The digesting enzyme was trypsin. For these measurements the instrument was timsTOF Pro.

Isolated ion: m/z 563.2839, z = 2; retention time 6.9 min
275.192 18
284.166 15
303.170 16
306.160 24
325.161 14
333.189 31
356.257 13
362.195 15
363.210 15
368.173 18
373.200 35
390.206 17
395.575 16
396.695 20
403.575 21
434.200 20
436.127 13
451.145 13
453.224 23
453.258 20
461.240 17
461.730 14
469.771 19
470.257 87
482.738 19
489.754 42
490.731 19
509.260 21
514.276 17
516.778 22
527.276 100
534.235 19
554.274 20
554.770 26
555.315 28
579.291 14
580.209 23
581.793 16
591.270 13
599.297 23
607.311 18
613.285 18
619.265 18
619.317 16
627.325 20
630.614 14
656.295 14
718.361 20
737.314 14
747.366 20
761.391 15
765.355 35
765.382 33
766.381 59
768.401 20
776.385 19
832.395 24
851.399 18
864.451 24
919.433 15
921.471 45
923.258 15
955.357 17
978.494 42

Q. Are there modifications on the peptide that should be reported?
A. No modification to report.

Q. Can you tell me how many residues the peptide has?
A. Length: 11 residues.

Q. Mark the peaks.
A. 527.276 y5; 470.257 y4; 921.471 y9; 489.754 y10 2+; 978.494 y10; 765.382 y7; 554.770 precursor-NH3 2+; 864.451 y8; 747.366 y7-H2O; 554.274 precursor-H2O 2+; 461.240 y9 2+

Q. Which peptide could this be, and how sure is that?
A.
1) FGGVTHGPPEK | 99%

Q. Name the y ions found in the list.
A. y4, y5, y7, y8, y9 and y10.